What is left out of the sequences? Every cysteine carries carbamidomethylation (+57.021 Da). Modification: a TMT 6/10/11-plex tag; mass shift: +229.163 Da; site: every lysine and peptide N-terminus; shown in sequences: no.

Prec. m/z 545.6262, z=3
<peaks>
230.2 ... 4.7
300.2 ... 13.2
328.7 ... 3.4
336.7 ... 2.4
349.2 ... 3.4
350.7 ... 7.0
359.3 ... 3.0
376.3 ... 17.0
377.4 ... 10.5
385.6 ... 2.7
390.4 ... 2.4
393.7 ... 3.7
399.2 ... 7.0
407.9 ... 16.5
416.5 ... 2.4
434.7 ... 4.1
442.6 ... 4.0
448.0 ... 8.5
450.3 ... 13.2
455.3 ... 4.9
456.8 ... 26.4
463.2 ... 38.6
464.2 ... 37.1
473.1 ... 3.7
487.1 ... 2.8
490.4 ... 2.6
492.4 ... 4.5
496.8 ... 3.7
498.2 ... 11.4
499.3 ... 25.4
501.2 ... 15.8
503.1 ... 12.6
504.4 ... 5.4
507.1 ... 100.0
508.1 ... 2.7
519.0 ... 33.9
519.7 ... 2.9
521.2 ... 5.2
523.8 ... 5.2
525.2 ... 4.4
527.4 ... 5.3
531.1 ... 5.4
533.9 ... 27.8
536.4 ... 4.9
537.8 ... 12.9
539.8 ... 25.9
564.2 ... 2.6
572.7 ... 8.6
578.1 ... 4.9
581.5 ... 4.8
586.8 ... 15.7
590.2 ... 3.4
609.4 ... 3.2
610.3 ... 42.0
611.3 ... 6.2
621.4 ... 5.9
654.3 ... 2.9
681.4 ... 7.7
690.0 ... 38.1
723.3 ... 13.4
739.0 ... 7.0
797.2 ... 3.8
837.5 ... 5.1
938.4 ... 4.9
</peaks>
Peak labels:
y1 +K 376.3
y2 +S 463.2
y4 +LF 723.3
y5 +N 837.5
y6 +T 938.4
b6++ 456.8
b8++ +LF 586.8
b2-H3PO4 455.3
b4-H3PO4++ 300.2
b5-H3PO4++ 350.7
b8-H3PO4++ 537.8
b9-H3PO4++ 581.5
a2 525.2
y3 or b3 610.3
prec-H2O+++ 539.8
Shortlist: {"S(+79.97)RGSTNLFSK": 0.70, "SRGS(+79.97)TNLFSK": 0.25}
Positional isomers that this scan does not fully resolve.
Protein's organism: Homo sapiens
Measured neutral mass: 1633.857 Da

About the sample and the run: Source species: Homo sapiens. Experimental condition: strain: HEK293T; material: cells; extract: phosphopeptide enrichment (Fe-NTA); fraction: 1. The proteins were cleaved with trypsin. Measured on Orbitrap Fusion Lumos (CID). MS2 resolution: low (0.5 m/z tolerance).